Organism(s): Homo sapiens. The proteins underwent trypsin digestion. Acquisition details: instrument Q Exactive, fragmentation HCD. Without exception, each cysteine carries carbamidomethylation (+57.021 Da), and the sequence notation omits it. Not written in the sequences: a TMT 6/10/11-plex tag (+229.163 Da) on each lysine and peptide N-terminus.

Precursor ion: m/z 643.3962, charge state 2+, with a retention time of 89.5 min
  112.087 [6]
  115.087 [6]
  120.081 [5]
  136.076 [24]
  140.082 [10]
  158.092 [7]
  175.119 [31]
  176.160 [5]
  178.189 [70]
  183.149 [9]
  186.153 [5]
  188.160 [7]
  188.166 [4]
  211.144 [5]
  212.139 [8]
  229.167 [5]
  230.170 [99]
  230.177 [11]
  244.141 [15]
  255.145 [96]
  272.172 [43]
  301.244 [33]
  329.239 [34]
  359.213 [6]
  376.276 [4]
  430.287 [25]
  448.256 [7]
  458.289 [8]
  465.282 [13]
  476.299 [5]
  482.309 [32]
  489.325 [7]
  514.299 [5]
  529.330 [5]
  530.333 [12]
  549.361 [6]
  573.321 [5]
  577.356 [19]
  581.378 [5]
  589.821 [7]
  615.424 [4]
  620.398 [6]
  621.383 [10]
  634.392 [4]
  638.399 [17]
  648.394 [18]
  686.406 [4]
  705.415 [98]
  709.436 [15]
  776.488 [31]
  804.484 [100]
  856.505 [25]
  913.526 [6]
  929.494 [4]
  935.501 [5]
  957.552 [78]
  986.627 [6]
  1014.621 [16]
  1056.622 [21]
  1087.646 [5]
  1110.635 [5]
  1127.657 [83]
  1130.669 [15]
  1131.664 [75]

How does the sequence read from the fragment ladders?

The uncharged mass of the precursor at m/z 643.3962 (2+) is 1284.778 Da.

The y ladder begins at 19.018 (water plus a proton) and is read from the C-terminus:
y1 175.119: +156.101 = R
y2 272.172: +97.053 = P
y4 482.309: +210.137 = a gap that fits L/I + P (order open)
y5 581.378: +99.069 = V
y6 638.399: +57.021 = G
y7 709.436: +71.037 = A
y8 856.505: +147.069 = F
y9 957.552: +101.047 = T
How far from the last y ion to MH+? 328.23 = V with the terminal +229.16

Beginning at a proton (1.007), read the b ions from the N-terminus:
b1 329.239: +328.232 = V with the terminal +229.16
b2 430.287: +101.048 = T
b3 577.356: +147.069 = F
b4 648.394: +71.038 = A
b5 705.415: +57.021 = G
b6 804.484: +99.069 = V
b8 1014.621: +210.137 = a gap that fits L/I + P (order open)
From: last b ion; to: whole peptide (MH+ - H2O); difference: 253.15 = a gap that fits P + R (order open)

Result: VTFAGV{210.137}PR, incomplete where a mass is shown.

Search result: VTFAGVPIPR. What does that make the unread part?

PI accounts for the 210.137 gap (calc. 210.137).
The whole peptide comes to 1284.776 Da, against 1284.778 measured.

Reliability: 99%
Identified fragments: 112.087 = Imm-R-NH3, 120.081 = Imm-F, 158.092 = y1-NH3, 175.119 = y1, 183.149 = internal PI-CO, 211.144 = internal PI, 230.170 = intact tag, 255.145 = y2-NH3, 272.172 = y2, 301.244 = a1, 329.239 = b1, 430.287 = b2, 465.282 = y4-NH3, 482.309 = y4, 549.361 = a3, 577.356 = b3, 581.378 = y5, 620.398 = a4, 634.392 = precursor-H2O 2+, 638.399 = y6, 648.394 = b4, 705.415 = b5, 709.436 = y7, 776.488 = a6, 804.484 = b6, 856.505 = y8, 957.552 = y9, 986.627 = a8, 1014.621 = b8